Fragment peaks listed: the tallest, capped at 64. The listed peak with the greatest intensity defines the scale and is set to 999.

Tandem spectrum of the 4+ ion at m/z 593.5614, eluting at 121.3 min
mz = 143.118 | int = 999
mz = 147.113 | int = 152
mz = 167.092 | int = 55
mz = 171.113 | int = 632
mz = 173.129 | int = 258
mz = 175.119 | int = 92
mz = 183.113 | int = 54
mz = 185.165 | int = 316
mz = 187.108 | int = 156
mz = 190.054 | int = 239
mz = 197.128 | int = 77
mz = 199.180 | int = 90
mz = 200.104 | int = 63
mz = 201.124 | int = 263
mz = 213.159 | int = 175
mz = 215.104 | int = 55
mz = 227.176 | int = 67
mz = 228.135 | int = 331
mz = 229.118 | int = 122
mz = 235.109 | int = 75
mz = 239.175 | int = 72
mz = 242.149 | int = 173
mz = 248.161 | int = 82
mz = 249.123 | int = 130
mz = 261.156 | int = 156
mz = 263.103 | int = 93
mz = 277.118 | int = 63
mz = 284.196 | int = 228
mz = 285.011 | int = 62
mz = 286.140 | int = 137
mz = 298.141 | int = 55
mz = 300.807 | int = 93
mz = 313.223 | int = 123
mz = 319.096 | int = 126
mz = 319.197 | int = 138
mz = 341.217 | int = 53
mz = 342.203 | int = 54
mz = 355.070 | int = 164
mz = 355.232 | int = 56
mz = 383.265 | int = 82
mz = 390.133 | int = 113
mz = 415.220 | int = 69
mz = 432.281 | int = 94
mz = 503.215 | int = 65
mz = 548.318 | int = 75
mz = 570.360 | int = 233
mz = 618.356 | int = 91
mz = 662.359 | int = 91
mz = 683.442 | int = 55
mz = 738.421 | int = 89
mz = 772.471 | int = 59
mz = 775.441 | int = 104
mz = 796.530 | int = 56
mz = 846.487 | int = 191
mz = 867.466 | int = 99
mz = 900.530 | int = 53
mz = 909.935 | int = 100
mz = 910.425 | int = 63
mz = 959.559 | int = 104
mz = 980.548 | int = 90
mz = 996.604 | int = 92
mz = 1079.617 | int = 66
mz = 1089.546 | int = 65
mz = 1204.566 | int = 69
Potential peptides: {"VAGLLVLNYSHDYNH[Carbamidomethyl]WLATK": "leaning, 70%"}
Fragment ions: 143.118 a2; 171.113 b2; 228.135 b3; 284.196 int(GLL); 242.149 int(AGL); 147.113 y1; 319.197 y3; 313.223 a4; 909.935 y14 2+; 432.281 y4; 618.356 y5; 248.161 y2; 383.265 int(GLLV); 1204.566 y9; 1089.546 y8; 355.232 int(AGLL); 341.217 b4

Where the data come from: Taxon: Rattus norvegicus. Sample conditions: strain: Sprague-Dawley; material: liver; treatment: none (standard diet alone); dose: 0 mg/kg body weight; medium: standard diet; time: 12 weeks. Enzyme used for proteolysis: trypsin. Fragmentation: HCD; instrument: Q Exactive.